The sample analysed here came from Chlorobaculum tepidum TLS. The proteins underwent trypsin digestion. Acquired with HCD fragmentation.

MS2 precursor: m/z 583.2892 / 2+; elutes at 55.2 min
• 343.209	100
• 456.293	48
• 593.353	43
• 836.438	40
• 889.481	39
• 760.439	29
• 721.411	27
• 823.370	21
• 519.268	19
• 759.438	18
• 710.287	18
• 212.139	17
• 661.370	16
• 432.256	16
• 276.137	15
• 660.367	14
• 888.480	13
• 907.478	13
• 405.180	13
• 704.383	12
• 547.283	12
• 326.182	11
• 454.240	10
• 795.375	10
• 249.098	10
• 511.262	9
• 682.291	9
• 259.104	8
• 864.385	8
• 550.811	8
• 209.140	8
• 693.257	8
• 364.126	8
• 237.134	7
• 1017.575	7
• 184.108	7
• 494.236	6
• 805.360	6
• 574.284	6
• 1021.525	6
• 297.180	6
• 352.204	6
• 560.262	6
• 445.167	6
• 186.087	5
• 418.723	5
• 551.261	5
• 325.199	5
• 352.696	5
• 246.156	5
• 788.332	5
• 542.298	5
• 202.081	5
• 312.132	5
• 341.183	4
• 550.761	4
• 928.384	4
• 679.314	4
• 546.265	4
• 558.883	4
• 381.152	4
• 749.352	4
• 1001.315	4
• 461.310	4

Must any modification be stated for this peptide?
Negative.

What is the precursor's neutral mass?
1164.564 Da, i.e. (m/z − 1.00728) × 2.

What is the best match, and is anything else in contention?
GSNADQHLPAR
Assignment confidence: confident
Could also be: none close

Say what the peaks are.
* 186.087 = int NA
* 202.081 = int SN
* 246.156 = y2
* 259.104 = b3
* 297.180 = y5 2+
* 312.132 = b4-H2O
* 325.199 = y3-H2O
* 326.182 = y3-NH3
* 343.209 = y3
* 352.696 = y6-NH3 2+
* 381.152 = int DQH
* 418.723 = y7 2+
* 445.167 = b5
* 454.240 = y8 2+
* 456.293 = y4
* 494.236 = int DQHL
* 511.262 = y9 2+
* 546.265 = y10-NH3 2+
* 574.284 = parent-H2O 2+
* 593.353 = y5
* 682.291 = a7
* 693.257 = b7-NH3
* 704.383 = y6-NH3
* 710.287 = b7
* 721.411 = y6
* 795.375 = a8
* 805.360 = b8-H2O
* 823.370 = b8
* 836.438 = y7
* 907.478 = y8
* 1021.525 = y9

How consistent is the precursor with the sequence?
That is an error of +0.2 ppm, since the calculated m/z is 583.2891.

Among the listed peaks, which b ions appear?
b3, b5, b7 and b8.

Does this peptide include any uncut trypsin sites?
No missed sites.

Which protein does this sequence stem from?
DNA polymerase III subunit gamma/tau (dnaZX, Q8KCT6), residues 471 to 481.